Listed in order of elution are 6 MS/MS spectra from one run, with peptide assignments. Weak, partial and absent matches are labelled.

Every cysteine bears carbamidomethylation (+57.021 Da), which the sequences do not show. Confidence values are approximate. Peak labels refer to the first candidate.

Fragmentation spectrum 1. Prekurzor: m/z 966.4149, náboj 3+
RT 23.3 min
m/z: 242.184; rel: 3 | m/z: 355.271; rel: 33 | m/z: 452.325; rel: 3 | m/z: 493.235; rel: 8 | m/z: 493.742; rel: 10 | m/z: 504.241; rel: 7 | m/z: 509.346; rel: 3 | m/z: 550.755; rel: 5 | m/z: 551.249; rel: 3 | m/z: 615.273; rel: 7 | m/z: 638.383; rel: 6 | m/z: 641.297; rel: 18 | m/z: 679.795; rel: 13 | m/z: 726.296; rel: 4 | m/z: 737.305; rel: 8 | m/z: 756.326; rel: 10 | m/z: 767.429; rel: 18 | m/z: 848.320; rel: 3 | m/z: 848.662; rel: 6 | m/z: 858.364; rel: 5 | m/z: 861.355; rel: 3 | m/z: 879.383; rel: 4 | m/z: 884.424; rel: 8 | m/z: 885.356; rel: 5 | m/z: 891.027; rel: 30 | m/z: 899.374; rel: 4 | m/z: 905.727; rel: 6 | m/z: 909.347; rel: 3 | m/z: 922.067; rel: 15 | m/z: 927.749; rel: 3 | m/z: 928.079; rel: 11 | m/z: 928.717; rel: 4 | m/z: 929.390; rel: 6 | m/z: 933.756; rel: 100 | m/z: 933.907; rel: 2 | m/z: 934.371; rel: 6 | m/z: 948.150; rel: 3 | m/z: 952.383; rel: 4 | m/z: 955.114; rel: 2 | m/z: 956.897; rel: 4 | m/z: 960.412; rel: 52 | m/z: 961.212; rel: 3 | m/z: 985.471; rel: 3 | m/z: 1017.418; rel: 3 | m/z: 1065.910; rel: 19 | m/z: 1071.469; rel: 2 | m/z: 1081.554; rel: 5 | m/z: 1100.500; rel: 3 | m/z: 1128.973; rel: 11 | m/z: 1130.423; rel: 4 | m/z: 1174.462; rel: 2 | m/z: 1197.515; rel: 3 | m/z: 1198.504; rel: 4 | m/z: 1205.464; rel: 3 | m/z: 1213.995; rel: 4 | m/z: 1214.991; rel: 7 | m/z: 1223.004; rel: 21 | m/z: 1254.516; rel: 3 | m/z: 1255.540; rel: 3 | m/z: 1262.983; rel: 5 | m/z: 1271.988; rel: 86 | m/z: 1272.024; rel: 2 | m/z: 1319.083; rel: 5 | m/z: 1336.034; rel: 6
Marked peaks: 504.24 -> y4; 641.30 -> y5; 756.33 -> y6; 884.42 -> y7; 985.47 -> y8; 493.24 -> y8++; 1100.50 -> y9; 550.76 -> y9++; 615.27 -> y10++; 679.80 -> y11++; 737.31 -> y12++; 909.35 -> y14++; 1065.91 -> y17++; 1130.42 -> y18++; 1271.99 -> y21++; 1336.03 -> y22++; 891.03 -> y22+++; 928.72 -> y23+++; 355.27 -> b3; 452.33 -> b4; 509.35 -> b5; 638.38 -> b6; 767.43 -> b7; 899.37 -> b15++; 956.90 -> b16++; 1071.47 -> b18++; 1128.97 -> b19++; 1197.52 -> b20++; 1254.52 -> b21++; 1174.46 -> y20-H3PO4++; 1223.00 -> y21-H3PO4++; 1262.98 -> y21-H2O++; 933.76 -> precursor-H3PO4+++; 960.41 -> precursor-H2O+++; 242.18 -> LK internal
Proposed sequence: LLKPGEEPSEYT(ph)DEEDTKDHNKQD
Conf.: 40%
Not ruled out: LLKPGEEPSEY(ph)TDEEDTKDHNKQD (prob. 40%); LLKPGEEPS(ph)EYTDEEDTKDHNKQD (prob. 15%)

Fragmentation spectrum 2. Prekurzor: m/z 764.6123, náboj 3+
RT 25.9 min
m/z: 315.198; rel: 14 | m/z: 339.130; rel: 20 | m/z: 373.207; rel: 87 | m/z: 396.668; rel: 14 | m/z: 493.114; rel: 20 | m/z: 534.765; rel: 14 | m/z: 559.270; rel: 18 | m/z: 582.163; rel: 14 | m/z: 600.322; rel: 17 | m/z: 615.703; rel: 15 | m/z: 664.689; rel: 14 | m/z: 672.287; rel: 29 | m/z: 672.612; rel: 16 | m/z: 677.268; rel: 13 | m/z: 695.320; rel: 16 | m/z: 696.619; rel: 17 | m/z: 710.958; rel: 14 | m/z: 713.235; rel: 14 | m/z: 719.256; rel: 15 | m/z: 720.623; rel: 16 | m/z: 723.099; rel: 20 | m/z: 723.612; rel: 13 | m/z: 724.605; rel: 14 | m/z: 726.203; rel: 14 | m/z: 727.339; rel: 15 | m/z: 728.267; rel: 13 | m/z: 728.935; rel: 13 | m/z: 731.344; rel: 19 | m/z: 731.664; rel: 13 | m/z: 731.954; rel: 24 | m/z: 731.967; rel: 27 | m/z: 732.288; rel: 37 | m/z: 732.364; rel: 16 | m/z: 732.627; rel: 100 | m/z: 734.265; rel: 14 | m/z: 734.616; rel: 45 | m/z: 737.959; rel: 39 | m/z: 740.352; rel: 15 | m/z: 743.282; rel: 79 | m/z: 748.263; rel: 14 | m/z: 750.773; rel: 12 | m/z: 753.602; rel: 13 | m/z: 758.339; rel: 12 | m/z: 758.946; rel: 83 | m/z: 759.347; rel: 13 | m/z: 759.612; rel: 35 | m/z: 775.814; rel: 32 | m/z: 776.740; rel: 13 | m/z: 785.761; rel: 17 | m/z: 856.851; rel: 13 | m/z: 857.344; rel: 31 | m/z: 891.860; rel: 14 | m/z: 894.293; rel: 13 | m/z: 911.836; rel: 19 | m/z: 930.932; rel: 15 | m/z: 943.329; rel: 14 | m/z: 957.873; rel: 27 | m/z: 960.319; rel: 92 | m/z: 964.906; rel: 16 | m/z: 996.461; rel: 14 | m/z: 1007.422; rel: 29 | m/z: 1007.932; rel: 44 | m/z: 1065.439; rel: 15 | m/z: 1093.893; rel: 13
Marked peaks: 373.21 -> y3; 559.27 -> y5; 856.85 -> y14++; 957.87 -> y16++; 493.11 -> b4; 664.69 -> b11++; 785.76 -> b13++; 960.32 -> b16++; 891.86 -> y15-NH3++; 776.74 -> b13-H2O++; 731.97 -> precursor-H3PO4+++; 743.28 -> precursor-CH4SO+++; 758.95 -> precursor-NH3+++
Proposed sequence: M(ox)DDDSY(ph)SHHSGLEYADPEK
Conf.: 40%
Not ruled out: M(ox)DDDSYSHHS(ph)GLEYADPEK (prob. 35%); M(ox)DDDSYS(ph)HHSGLEYADPEK (prob. 5%); M(ox)DDDSYSHHSGLEY(ph)ADPEK (prob. 5%)

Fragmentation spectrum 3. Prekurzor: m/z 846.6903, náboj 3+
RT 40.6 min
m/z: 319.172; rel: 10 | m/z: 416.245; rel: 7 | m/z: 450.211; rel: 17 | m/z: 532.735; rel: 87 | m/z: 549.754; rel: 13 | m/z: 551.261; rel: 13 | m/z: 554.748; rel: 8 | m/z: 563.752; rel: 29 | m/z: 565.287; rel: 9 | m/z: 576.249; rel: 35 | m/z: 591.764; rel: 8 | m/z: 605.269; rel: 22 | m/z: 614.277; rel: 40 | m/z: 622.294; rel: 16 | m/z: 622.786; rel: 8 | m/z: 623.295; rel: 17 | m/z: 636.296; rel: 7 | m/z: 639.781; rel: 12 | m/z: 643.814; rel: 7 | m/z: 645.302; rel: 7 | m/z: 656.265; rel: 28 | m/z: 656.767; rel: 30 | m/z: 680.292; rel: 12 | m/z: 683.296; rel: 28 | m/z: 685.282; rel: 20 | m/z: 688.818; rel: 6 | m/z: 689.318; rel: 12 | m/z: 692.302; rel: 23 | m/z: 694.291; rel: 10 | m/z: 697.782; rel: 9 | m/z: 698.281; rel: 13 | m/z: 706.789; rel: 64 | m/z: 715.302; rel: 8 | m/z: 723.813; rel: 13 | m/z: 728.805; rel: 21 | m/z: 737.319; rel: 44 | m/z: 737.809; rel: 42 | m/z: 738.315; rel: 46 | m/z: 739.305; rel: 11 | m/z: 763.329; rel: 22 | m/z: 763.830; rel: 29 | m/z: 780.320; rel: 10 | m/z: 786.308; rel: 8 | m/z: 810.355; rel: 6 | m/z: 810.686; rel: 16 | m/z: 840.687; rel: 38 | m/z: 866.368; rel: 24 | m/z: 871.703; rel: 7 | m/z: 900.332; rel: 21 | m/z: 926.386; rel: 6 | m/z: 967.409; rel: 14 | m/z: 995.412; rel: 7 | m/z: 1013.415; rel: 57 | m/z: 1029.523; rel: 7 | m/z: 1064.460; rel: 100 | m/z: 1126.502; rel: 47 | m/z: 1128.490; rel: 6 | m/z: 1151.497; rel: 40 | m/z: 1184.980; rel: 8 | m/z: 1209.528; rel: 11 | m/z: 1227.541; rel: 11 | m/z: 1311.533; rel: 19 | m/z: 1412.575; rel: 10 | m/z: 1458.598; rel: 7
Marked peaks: 319.17 -> y3; 450.21 -> y4; 551.26 -> y5; 622.29 -> y6; 737.32 -> y7; 866.37 -> y8; 967.41 -> y9; 1064.46 -> y10; 532.74 -> y10++; 1151.50 -> y11; 576.25 -> y11++; 1311.53 -> y12; 656.27 -> y12++; 1412.58 -> y13; 706.79 -> y13++; 763.33 -> y14++; 416.25 -> b4; 698.28 -> b6; 900.33 -> b8; 1013.42 -> b9; 1126.50 -> b10; 563.75 -> b10++; 1227.54 -> b11; 614.28 -> b11++; 694.29 -> b12++; 737.81 -> b13++; 605.27 -> y6-NH3; 697.78 -> y13-H2O++; 995.41 -> b9-H2O; 554.75 -> b10-H2O++; 1209.53 -> b11-H2O; 565.29 -> b11-H3PO4++; 645.30 -> b12-H3PO4++; 685.28 -> b12-H2O++; 688.82 -> b13-H3PO4++; 728.81 -> b13-H2O++; 840.69 -> precursor-H2O+++; 656.77 -> y12++ 13C; 738.32 -> b13++ 13C; 763.83 -> y14++ 13C
Proposed sequence: SLSKS(ph)DSDLLTCSPTEDATMGSR
Conf.: 50%
Not ruled out: SLS(ph)KSDSDLLTCSPTEDATMGSR (prob. 30%); SLSKSDS(ph)DLLTCSPTEDATMGSR (prob. 15%); S(ph)LSKSDSDLLTCSPTEDATMGSR (prob. 5%)

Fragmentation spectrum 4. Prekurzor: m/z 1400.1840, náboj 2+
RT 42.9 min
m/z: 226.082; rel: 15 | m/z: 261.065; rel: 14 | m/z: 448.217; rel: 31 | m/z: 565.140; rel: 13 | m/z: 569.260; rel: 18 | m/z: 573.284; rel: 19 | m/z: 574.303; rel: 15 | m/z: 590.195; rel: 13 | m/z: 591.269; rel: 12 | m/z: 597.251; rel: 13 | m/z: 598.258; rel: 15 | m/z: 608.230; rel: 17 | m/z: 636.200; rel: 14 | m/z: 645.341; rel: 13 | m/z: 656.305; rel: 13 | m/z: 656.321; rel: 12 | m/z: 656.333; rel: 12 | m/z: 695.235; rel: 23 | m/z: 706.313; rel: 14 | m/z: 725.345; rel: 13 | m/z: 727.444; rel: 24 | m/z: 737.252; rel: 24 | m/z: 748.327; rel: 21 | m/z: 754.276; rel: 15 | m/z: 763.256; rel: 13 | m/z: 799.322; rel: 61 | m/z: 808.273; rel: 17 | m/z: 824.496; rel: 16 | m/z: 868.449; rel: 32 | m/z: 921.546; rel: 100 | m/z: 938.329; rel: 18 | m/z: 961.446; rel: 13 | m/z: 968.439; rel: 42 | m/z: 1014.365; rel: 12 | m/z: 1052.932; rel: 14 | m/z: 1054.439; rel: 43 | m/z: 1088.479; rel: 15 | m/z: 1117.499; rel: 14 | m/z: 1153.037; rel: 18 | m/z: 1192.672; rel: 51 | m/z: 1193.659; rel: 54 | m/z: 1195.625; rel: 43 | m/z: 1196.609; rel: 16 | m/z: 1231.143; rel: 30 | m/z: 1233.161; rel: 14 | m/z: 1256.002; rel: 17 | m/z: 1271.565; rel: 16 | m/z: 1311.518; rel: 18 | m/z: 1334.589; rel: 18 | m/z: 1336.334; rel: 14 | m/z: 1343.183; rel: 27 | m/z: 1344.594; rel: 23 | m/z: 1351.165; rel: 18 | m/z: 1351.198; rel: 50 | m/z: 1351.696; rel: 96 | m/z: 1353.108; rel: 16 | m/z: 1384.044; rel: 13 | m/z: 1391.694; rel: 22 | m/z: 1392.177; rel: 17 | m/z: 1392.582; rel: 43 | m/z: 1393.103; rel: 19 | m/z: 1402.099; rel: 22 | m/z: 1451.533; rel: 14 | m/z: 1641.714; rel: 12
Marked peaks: 727.44 -> y6; 824.50 -> y7; 921.55 -> y8; 1192.67 -> y11; 1195.63 -> y23++; 1343.18 -> y25++; 737.25 -> b6; 808.27 -> b7; 226.08 -> b2-NH3; 590.20 -> b5-H2O; 1351.20 -> precursor-H3PO4++; 1391.69 -> precursor-NH3++; 656.32 -> PTEAEK internal; 1351.70 -> precursor-H3PO4++ 13C
Proposed sequence: NQS(ph)PTEAEKPASSSLPSSPPPQLLTR
Conf.: 85%
Not ruled out: nothing close
Modifications: phosphorylation on S3
Bonds covered: 8 of 25
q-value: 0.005

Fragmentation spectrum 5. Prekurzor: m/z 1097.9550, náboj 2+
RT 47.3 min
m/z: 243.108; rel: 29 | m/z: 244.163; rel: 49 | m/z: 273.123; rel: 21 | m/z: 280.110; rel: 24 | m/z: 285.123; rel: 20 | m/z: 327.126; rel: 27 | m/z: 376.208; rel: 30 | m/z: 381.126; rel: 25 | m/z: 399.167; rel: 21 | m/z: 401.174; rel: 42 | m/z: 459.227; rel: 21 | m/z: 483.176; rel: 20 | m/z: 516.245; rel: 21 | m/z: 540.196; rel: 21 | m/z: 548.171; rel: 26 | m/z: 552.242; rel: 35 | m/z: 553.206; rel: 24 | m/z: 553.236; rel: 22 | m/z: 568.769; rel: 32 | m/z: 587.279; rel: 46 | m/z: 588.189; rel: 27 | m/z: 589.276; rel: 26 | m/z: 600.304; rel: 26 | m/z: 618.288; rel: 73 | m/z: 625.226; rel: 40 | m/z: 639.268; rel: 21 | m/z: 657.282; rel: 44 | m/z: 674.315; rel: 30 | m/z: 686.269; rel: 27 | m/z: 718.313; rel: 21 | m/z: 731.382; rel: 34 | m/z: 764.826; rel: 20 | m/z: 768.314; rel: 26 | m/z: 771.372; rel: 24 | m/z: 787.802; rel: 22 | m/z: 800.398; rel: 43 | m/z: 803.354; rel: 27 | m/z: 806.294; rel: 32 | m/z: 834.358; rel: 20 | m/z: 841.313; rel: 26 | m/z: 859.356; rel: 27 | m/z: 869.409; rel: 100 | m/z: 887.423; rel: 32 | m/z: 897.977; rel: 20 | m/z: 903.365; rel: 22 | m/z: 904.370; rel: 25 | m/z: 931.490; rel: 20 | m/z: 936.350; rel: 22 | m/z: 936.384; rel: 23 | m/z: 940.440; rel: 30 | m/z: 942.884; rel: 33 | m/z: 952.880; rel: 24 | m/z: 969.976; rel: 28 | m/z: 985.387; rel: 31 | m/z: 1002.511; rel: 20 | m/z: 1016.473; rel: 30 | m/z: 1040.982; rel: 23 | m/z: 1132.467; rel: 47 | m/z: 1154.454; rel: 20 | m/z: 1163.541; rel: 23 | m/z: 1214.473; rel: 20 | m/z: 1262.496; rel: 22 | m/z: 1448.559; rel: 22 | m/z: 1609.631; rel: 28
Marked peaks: 244.16 -> y2; 618.29 -> y5; 731.38 -> y6; 985.39 -> y8; 1132.47 -> y9; 459.23 -> b5; 587.28 -> b6; 674.32 -> b7; 803.35 -> b8; 800.40 -> y7-H3PO4; 887.42 -> y8-H3PO4; 1163.54 -> y10-H3PO4; 657.28 -> b7-NH3
Proposed sequence: SVASNQSEMEFSS(ph)LQDMPK
Conf.: 90%
Not ruled out: SVASNQSEMEFS(ph)SLQDMPK (prob. 10%)
Modifications: phosphorylation on S13
Bonds covered: 9 of 18

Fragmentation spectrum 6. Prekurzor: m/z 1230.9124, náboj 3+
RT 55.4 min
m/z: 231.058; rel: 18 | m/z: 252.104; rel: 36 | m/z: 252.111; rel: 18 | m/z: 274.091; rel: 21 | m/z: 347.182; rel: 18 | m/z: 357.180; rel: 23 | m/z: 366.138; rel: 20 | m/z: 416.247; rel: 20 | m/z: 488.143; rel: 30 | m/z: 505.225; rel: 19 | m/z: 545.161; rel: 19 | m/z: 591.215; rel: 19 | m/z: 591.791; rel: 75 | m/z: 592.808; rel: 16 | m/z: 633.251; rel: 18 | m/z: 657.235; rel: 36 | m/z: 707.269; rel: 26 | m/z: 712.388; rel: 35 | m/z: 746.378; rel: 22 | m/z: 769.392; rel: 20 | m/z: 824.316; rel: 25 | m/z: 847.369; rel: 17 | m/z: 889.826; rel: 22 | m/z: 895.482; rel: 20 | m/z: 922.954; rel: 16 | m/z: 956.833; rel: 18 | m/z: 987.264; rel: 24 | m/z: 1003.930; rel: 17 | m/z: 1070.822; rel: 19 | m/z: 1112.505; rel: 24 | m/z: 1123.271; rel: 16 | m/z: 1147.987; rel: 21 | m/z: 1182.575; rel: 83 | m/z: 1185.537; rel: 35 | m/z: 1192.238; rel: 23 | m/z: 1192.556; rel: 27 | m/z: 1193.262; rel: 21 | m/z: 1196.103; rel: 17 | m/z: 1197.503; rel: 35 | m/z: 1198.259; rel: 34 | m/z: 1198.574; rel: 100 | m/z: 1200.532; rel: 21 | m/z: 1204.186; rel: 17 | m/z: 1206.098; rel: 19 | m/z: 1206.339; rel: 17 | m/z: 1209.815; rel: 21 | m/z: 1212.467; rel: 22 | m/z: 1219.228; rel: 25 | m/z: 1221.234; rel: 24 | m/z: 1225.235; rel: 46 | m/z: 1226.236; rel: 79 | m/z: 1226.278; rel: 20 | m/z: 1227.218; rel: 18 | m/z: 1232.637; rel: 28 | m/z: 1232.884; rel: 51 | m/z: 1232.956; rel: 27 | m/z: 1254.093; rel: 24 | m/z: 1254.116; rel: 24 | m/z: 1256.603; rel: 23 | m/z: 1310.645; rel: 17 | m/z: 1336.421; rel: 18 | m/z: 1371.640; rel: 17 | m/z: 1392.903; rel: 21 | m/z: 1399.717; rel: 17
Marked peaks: 1182.58 -> y12; 591.79 -> y12++; 712.39 -> y14++; 252.11 -> b2; 1185.54 -> b10; 347.18 -> b3-H2O; 824.32 -> b14-H2O++; 1206.10 -> b22-H3PO4++; 1198.26 -> precursor-H3PO4+++; 1225.24 -> precursor-NH3+++
Proposed sequence: HNLFEDNMALPS(ph)ESVSSLTDLKPPTGSNQASPAR
Conf.: 25%
Not ruled out: HNLFEDNMALPSES(ph)VSSLTDLKPPTGSNQASPAR (prob. 15%); HNLFEDNMALPSESVS(ph)SLTDLKPPTGSNQASPAR (prob. 10%); HNLFEDNMALPSESVSS(ph)LTDLKPPTGSNQASPAR (prob. 10%)

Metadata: The sample comes from Homo sapiens. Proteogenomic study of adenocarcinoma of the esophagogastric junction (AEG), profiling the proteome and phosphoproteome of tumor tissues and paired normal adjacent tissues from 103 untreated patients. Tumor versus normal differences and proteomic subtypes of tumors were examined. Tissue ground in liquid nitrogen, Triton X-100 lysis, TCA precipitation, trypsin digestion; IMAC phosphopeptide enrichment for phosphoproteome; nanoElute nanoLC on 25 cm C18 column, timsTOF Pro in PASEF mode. Proteolytic enzyme: trypsin.